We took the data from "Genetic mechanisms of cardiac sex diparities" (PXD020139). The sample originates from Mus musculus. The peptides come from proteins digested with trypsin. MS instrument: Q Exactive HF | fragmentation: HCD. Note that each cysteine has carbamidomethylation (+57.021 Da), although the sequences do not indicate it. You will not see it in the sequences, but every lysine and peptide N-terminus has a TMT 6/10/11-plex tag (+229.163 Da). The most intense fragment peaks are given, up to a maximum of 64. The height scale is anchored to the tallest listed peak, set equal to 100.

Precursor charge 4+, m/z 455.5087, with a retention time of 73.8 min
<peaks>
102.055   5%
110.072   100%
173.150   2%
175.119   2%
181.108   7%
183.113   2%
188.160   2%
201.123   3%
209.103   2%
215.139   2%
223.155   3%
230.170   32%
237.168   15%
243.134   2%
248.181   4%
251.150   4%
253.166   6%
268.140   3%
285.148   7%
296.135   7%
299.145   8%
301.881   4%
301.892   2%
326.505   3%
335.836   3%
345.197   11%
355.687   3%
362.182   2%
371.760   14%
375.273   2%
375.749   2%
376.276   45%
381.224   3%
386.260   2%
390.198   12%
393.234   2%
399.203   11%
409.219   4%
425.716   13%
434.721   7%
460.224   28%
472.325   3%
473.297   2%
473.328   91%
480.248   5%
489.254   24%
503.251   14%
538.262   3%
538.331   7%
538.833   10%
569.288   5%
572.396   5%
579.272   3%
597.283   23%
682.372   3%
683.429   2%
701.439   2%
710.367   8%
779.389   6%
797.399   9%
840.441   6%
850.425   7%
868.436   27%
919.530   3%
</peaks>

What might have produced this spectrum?
N(deam)DHISAHLEVPK
Match confidence: very high, 99%
Other possibilities: -

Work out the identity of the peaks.
immonium H (110.072) | y2 (473.328) | y1 (376.276) | tag ion (230.170) | b2 (460.224) | b6 (868.436) | b3 (597.283) | y2^2 (237.168) | b7^2 (503.251) | b6-18^2 (425.716) | b5-18^2 (390.198) | b5^2 (399.203) | b1 (345.197) | b5 (797.399) | b4 (710.367) | b3^2 (299.145) | b6-18 (850.425) | b6^2 (434.721) | internal-AH-28 (181.108) | internal-SAH (296.135) | b5-18 (779.389) | a6 (840.441) | immonium E (102.055) | a3 (569.288) | y3 (572.396) | internal-HI (251.150) | internal-HISA (409.219) | b3-18 (579.272) | a4 (682.372) | b4^2 (355.687) | b7^3 (335.836) | internal-IS (201.123) | internal-HI-28 (223.155) | internal-LE-28 (215.139) | internal-IS-18 (183.113) | internal-LE (243.134) | y4-18 (683.429) | y4 (701.439) | internal-AH (209.103)